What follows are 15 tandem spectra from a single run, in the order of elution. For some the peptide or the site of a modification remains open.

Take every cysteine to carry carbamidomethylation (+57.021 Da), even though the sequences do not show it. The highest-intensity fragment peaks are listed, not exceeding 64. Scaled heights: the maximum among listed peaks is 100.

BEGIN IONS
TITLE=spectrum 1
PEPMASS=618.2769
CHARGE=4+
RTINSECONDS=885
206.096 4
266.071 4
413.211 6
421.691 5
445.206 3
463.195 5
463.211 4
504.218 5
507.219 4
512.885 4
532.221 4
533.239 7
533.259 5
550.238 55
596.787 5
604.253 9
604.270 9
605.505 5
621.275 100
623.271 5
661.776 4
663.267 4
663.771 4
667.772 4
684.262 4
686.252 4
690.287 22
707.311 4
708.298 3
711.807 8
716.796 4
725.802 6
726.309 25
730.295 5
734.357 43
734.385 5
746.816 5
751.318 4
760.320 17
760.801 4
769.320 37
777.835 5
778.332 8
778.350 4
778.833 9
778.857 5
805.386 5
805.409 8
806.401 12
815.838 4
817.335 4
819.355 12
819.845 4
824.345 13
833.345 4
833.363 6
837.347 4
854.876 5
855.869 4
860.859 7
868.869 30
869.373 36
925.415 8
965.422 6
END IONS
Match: NGQIHYDHQNDGASQALASCQR
Probability: 99%
Modified residues: only the fixed ones
Precursor mass error: -2.2 ppm
Source protein: Protein ERGIC-53 (LMAN1, P49257)
Location: 171-192
Species: Homo sapiens
Assigned peaks: y5 at 621.275 | y4 at 550.238 | y6 at 734.357 | b14 2+ at 769.320 | b16 2+ M+1 at 869.373 | b16 2+ at 868.869 | b12 2+ at 690.287 | b14-H2O 2+ at 760.320 | b15-H2O 2+ at 824.345 | b10 2+ at 604.270 | y5-NH3 at 604.253 | y7 at 805.409 | b17 2+ at 925.415 | b5-NH3 at 533.239 | b13 2+ at 725.802 | b8 at 965.422 | b4 at 413.211 | y4-H2O at 532.221 | b15 2+ at 833.345 | b13-H2O 2+ at 716.796 | b11 2+ at 661.776 | b14-NH3 2+ at 760.801 | y3 at 463.211

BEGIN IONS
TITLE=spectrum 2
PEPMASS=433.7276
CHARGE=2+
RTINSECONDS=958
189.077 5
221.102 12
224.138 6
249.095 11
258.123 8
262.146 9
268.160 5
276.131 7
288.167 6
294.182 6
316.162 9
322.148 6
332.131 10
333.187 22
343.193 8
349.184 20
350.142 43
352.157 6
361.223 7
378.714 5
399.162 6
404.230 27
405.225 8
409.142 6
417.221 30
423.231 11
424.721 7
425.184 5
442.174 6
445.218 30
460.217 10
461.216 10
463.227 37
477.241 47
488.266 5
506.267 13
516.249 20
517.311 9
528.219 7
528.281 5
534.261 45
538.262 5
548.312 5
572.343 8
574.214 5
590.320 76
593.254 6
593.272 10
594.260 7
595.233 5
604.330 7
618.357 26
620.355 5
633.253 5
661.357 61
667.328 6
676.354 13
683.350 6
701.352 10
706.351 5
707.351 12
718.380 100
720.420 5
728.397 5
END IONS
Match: [Glu->pyro-Glu]-EHTLAWK
Probability: 30%
Assigned peaks: b5 at 534.261 | b3 at 350.142 | b4 at 463.227 | b4-H2O at 445.218 | y3 at 404.230 | y5 at 618.357 | y2 at 333.187 | b5-H2O at 516.249 | a5 at 506.267 | a2 at 221.102 | b2 at 249.095 | internal HTLA at 423.231 | b3-H2O at 332.131 | y4 at 517.311 | y2-NH3 at 316.162 | precursor-H2O 2+ at 424.721 | a3 at 322.148

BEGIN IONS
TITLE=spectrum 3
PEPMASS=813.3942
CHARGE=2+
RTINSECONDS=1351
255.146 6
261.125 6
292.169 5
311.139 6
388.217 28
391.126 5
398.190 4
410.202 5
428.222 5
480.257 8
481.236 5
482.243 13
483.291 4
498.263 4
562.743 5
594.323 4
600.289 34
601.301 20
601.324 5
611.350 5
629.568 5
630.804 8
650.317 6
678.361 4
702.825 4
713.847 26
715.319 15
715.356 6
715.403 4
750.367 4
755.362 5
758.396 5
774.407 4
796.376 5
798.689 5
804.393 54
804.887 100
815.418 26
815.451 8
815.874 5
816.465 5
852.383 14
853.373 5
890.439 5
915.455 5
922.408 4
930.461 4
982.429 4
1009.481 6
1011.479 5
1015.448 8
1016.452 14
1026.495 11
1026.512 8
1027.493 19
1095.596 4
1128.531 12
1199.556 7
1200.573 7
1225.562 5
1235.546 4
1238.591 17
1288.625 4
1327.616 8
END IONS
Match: QAVQALYHDPDPSGK
Probability: 99%
Modified residues: none
Precursor mass error: -6.6 ppm
Source protein: Transportin-3 (TNPO3, Q9Y5L0)
Location: 13-27
Species: Homo sapiens
Assigned peaks: precursor-NH3 2+ at 804.887 | precursor-H2O 2+ at 804.393 | y6 at 600.289 | y4 at 388.217 | y13 2+ at 713.847 | b11 at 1238.591 | y7 at 715.319 | y8 at 852.383 | y10 at 1128.531 | b9 at 1026.495 | y9 at 1015.448 | y12 at 1327.616 | b5-H2O at 480.257 | y11 at 1199.556 | b9-NH3 at 1009.481 | b5-NH3 at 481.236 | b6 at 611.350 | b4-NH3 at 410.202 | b6-NH3 at 594.323 | b13-H2O 2+ at 702.825 | b5 at 498.263 | b7 at 774.407

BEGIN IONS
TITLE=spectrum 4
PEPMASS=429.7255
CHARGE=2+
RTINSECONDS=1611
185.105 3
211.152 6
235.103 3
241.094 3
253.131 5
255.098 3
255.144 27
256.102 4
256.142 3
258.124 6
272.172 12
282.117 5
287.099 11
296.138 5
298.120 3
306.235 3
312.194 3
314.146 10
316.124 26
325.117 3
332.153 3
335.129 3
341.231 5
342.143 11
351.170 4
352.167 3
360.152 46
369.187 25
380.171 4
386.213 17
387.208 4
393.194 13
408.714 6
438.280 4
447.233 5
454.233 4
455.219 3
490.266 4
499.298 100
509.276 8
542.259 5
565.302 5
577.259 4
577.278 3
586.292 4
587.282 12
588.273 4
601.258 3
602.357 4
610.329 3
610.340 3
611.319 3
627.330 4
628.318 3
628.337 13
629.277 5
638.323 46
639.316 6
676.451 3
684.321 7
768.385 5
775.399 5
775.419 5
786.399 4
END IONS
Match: T[Dehydrated]FEINPR
Probability: 90%
Modified residues: dehydration on T1
Precursor mass error: -3.6 ppm
Assigned peaks: y4 at 499.298 | b3 at 360.152 | y2-NH3 at 255.144 | y3-NH3 at 369.187 | y3 at 386.213 | y5 at 628.337 | b5 at 587.282 | y2 at 272.172 | b3-H2O at 342.143 | y6 at 775.419 | y5-NH3 at 611.319 | y5-H2O at 610.329

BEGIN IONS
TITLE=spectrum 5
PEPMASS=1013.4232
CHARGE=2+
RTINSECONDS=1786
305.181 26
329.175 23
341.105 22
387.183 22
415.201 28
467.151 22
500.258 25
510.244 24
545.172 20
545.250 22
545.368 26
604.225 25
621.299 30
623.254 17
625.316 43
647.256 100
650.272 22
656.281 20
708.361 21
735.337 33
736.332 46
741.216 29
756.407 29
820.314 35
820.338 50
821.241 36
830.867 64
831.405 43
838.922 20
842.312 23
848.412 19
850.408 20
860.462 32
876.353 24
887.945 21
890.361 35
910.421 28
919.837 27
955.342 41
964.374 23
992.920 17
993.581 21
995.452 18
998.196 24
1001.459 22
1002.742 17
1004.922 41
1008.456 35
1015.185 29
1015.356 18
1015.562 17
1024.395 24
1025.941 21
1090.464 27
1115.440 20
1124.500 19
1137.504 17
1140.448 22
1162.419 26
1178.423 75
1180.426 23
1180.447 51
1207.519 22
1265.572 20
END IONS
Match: not identified

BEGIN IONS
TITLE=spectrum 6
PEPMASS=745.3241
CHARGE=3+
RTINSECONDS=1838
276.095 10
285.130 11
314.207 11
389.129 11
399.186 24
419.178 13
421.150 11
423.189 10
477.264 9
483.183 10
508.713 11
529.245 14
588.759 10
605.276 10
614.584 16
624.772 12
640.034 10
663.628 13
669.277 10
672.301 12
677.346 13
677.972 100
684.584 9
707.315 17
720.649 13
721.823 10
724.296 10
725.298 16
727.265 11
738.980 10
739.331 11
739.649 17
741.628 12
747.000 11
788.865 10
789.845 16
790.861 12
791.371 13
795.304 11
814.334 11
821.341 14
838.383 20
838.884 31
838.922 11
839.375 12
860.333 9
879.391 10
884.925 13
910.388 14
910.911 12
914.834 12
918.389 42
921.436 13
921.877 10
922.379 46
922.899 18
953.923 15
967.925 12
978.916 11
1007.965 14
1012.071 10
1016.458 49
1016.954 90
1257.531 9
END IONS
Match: DSPVCPHFTTN[Deamidated]GNENSSIEK
Probability: 85%
Not ruled out: DSPVCPHFTTNGN[Deamidated]ENSSIEK [5%]
Too few site-determining ions to place the modification firmly.
Modified residues: deamidation on N11
Precursor mass error: -4.0 ppm
Source protein: Lipopolysaccharide-responsive and beige-like anchor protein (LRBA, P50851)
Location: 978-997
Species: Homo sapiens
Assigned peaks, assuming the first: y18 3+ at 677.972 | y18 2+ M+1 at 1016.954 | y18 2+ at 1016.458 | b8-H2O at 922.379 | y16 2+ at 918.389 | y15 2+ M+1 at 838.884 | b4 at 399.186 | y15 2+ at 838.383 | precursor-NH3 3+ at 739.649 | y14 2+ at 789.845 | y6 at 677.346 | y17 2+ at 967.925 | precursor-H2O 3+ at 739.331 | y11-NH3 2+ at 588.759 | b11 at 1257.531

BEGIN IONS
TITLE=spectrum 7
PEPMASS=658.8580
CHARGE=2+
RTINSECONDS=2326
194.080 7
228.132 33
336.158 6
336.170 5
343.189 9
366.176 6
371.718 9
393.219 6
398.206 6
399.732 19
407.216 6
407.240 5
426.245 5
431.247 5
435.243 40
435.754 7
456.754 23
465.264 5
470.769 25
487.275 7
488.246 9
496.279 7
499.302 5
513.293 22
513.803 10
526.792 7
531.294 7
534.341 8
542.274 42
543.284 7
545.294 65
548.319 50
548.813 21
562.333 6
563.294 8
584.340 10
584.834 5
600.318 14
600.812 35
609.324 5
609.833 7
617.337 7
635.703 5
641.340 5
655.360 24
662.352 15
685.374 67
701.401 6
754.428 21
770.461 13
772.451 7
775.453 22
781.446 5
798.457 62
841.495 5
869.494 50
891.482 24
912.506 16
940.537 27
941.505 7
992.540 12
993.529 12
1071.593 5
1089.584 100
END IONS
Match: VQPTHVIHLAAM
Probability: 99%
Modified residues: none
Precursor mass error: -4.3 ppm
Source protein: GDP-L-fucose synthase (GFUS, Q13630)
Location: 61-72
Species: Homo sapiens
Assigned peaks: y10 at 1089.584 | internal PTHVIH at 685.374 | y10 2+ at 545.294 | internal PTHVI at 548.319 | y5 at 542.274 | y11-NH3 2+ at 600.812 | b2 at 228.132 | y8 at 891.482 | y6 at 655.360 | b8 2+ at 456.754 | b9 2+ at 513.293 | b7 at 775.453 | y7 at 754.428 | b10 2+ at 548.813 | b8 at 912.506 | b6 at 662.352 | y11-H2O 2+ at 600.318 | y9 at 992.540 | b11 2+ at 584.340 | b5 at 563.294 | internal HVIH at 487.275 | y10-H2O at 1071.593 | y11 2+ at 609.324

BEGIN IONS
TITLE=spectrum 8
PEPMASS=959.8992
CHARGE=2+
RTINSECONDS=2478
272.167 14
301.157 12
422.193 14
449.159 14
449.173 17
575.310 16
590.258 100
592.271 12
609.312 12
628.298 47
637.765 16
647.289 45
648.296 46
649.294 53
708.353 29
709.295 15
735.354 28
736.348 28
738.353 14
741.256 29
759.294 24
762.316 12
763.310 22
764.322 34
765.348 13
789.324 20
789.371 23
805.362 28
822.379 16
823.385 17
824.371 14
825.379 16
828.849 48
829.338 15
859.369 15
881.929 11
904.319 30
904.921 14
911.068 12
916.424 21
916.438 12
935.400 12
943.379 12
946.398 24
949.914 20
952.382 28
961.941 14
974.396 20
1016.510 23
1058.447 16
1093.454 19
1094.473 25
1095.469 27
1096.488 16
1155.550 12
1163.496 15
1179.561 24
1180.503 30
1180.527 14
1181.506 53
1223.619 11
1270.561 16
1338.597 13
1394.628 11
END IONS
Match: not identified

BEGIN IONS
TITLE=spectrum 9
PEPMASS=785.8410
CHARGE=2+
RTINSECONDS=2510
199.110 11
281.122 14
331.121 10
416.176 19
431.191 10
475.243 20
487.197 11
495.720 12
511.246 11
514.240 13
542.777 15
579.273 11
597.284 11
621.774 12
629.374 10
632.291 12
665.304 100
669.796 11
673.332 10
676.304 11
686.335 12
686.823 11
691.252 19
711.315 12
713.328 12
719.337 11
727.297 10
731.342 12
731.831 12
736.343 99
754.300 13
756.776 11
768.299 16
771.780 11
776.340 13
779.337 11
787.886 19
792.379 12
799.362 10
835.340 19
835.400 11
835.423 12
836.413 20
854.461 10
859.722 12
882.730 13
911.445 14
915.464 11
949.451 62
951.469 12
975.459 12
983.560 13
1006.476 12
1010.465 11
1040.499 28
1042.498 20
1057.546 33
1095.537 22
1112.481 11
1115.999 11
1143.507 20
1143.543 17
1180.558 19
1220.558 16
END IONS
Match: MTCTQNVAPDMFR
Probability: 80%
Assigned peaks: y5 at 665.304 | y6 at 736.343 | y8 at 949.451 | b7 at 835.340 | y12-H2O 2+ at 711.315 | y11 2+ at 669.796

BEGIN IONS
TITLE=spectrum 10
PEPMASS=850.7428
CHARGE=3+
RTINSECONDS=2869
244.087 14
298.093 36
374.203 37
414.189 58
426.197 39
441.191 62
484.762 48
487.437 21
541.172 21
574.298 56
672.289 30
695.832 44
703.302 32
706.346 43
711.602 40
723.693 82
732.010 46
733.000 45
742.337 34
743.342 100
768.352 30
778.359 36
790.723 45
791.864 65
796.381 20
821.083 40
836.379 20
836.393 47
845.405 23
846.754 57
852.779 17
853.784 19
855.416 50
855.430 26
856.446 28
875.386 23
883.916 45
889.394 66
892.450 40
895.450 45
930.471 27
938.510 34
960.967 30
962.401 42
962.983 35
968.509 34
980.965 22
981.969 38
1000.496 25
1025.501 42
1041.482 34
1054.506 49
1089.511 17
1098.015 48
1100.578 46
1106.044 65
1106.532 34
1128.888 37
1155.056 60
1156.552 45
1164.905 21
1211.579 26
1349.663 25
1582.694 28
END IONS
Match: LQVECHPYLAQNELIAHCQAR
Probability: 80%
Assigned peaks: b13 2+ at 791.864 | y19 2+ at 1155.056 | y8 2+ at 484.762 | y15 2+ at 892.450 | y6 at 742.337 | y8 at 968.509 | y16 2+ at 960.967 | b10 at 1211.579 | y7 at 855.430 | b17-NH3 2+ at 1000.496

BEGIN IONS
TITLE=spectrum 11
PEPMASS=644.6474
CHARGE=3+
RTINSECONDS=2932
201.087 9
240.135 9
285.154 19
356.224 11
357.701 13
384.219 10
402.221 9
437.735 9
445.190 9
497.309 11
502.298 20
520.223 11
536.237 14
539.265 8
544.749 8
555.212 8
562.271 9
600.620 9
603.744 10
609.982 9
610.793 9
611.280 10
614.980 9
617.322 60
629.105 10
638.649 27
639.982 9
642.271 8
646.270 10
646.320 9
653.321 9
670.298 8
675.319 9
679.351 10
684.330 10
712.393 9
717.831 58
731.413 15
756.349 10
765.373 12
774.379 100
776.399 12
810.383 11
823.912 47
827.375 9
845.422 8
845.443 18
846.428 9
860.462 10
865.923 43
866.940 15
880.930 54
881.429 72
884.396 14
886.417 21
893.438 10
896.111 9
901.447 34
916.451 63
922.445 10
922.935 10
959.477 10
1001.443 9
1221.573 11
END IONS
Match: VANVIVDHSLQDCVFSK as its M+1 isotope
Probability: 25%
Assigned peaks: y13 2+ at 774.379 | y15 2+ M+1 at 881.429 | y16 2+ at 916.451 | y12 2+ at 717.831 | y15 2+ at 880.930 | y14 2+ at 823.912 | precursor-NH3 3+ at 638.649 | b3 at 285.154 | y13-H2O 2+ at 765.373 | b5 at 497.309 | b4 at 384.219 | y10 2+ at 610.793

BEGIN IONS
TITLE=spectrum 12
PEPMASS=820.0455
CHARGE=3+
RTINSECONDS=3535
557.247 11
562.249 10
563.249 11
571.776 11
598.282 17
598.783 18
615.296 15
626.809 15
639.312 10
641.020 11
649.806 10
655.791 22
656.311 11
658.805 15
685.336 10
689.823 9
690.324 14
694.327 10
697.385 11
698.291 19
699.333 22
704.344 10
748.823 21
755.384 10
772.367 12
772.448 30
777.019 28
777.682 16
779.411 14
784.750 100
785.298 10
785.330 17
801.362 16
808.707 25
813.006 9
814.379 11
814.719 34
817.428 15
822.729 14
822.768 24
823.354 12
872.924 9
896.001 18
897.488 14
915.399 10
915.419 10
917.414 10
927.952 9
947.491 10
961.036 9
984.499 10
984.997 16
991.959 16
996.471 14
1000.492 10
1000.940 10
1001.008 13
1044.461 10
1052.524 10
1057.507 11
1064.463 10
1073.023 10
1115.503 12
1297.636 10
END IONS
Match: VDVYTTHSPAGTSVQNMLHWSQ
Probability: 45%
Assigned peaks: b14-H2O 2+ at 699.333 | y6 at 801.362 | b12 2+ at 615.296 | b13 2+ at 658.805 | b15 2+ at 772.367 | y4 at 557.247 | precursor-NH3 3+ at 814.379 | y9 2+ at 571.776 | b13-H2O 2+ at 649.806 | b9 at 1000.492 | y19-NH3 2+ at 1064.463 | y12 2+ at 694.327 | y7 at 915.419

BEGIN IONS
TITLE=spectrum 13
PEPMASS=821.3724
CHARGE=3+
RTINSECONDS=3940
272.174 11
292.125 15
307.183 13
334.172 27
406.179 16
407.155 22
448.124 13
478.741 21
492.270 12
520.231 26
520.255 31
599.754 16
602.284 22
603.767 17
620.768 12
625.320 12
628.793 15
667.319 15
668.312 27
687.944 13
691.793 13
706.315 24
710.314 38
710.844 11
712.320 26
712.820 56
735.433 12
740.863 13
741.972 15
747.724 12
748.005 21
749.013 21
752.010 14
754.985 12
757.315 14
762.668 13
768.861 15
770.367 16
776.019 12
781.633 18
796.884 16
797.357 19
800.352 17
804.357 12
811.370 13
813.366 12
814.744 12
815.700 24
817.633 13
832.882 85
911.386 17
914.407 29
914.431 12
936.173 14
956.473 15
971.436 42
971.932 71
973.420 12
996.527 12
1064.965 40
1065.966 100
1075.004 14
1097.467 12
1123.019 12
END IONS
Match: GYIWN[Deamidated]YGAIPQTWEDPGHNDK
Probability: 80%
Not ruled out: GYIWNYGAIPQTWEDPGHNDK as its M+1 isotope [15%]
The 1 Da shift has two readings: isotope or deamidation.
Source protein: Inorganic pyrophosphatase (PPA1, Q15181)
Location: 89-109
Species: Homo sapiens
Assigned peaks, assuming the first: y15 2+ at 832.882 | y17 2+ at 971.932 | y18 2+ at 1064.965 | y18 3+ at 710.314 | b4 at 520.255 | y16 2+ at 914.407 | b3 at 334.172 | y12 2+ at 712.320 | precursor-NH3 3+ at 815.700 | internal N[Deamidated]YGA at 407.155 | y8 at 911.386 | y10 2+ at 599.754 | y13 2+ at 768.861 | y6 at 667.319 | internal PQTWED at 757.315 | y9 at 1097.467

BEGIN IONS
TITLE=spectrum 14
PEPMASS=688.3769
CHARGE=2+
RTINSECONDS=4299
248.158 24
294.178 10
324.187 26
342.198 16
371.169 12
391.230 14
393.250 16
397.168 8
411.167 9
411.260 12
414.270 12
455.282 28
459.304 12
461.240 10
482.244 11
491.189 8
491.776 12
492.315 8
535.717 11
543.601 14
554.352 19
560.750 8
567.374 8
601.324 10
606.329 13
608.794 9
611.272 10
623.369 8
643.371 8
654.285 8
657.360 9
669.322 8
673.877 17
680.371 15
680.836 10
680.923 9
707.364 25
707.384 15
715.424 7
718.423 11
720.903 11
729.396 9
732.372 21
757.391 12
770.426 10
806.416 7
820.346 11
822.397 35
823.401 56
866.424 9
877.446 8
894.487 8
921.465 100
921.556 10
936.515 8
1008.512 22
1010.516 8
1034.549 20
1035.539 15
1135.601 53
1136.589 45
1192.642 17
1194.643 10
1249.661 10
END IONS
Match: [Delta:H(2)C(2)]-TLTIVDTGIGMTK
Probability: 45%
Not ruled out: [Delta:H(2)C(2)]-TLTLVDTGIGMTK [45%]
Mass alone cannot separate the I and L versions.
Assigned peaks, assuming the first: y9 at 921.465 | y11 at 1135.601 | y8 at 822.397 | b4 at 455.282 | b3-H2O at 324.187 | y2 at 248.158 | y10 at 1034.549 | b5 at 554.352 | b3 at 342.198 | y7 at 707.384 | y6 at 606.329 | b7 at 770.426 | y9 2+ at 461.240

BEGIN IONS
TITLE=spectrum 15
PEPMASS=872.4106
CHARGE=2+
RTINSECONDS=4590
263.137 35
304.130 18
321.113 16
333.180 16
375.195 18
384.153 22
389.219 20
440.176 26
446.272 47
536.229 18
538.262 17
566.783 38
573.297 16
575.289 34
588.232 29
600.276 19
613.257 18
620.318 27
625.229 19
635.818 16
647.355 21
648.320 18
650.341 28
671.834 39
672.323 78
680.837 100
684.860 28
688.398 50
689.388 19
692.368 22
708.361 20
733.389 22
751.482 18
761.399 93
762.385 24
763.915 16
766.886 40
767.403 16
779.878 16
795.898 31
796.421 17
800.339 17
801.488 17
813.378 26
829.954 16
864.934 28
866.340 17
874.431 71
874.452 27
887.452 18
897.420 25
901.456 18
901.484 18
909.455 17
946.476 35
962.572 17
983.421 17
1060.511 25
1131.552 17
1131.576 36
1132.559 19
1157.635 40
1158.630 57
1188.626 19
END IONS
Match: FQLCVLGQNAQTMAY
Probability: 85%
Modified residues: only the fixed ones
Precursor mass error: -3.1 ppm
Source protein: Cold shock domain-containing protein E1 (CSDE1, O75534)
Location: 654-668
Species: Homo sapiens
Assigned peaks: b6 at 761.399 | b8 at 946.476 | a5 at 620.318 | b9 at 1060.511 | y3 at 384.153 | b3 at 389.219 | b10 M+1 at 1132.559 | y5 at 613.257 | b5 at 648.320 | y9 at 983.421 | b10 at 1131.552

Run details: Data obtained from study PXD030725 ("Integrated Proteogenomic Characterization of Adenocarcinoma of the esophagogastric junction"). The sample is from Homo sapiens. Proteomic and phosphoproteomic profiling of esophagogastric junction adenocarcinoma tumors and paired normal adjacent tissues from patients. The design supports tumor versus normal adjacent tissue comparisons and comparison of proteomic subtypes among tumors. The sample: material: esophagogastric junction tissue. The peptides result from digestion with trypsin. These spectra were measured on autoflex.